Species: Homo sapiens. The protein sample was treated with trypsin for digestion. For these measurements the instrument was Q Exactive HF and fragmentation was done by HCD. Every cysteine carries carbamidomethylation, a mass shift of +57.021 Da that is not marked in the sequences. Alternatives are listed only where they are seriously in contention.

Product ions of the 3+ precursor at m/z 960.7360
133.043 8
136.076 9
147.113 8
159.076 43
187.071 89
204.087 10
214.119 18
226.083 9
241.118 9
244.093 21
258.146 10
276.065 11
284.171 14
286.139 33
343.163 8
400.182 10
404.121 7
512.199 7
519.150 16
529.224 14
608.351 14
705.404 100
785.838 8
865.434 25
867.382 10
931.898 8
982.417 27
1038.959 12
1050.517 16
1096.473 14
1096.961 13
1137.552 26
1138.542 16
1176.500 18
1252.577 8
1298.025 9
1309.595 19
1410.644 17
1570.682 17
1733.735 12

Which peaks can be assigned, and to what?
133.043: imm C(cam), 136.076: imm Y, 147.113: y1, 159.076: a2, 187.071: b2, 214.119: VN internal, 226.083: NE-H2O internal, 244.093: NE internal, 258.146: a3, 276.065: CD internal, 284.171: y2, 286.139: b3, 343.163: VNE internal, 400.182: b4, 404.121: NEC internal, 512.199: b5-NH3, 519.150: NECD internal, 529.224: b5, 608.351: y5, 705.404: y6, 785.838: y14^2, 865.434: y7, 931.898: y16^2, 982.417: y17^2, 1038.959: y18^2, 1050.517: y9, 1096.473: y19^2, 1137.552: y10, 1252.577: y11, 1298.025: y22^2, 1309.595: y12, 1410.644: y13, 1570.682: y14, 1733.735: y15

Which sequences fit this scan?
* DAVNECDITEYCTGDSGQCPPNLHK 99%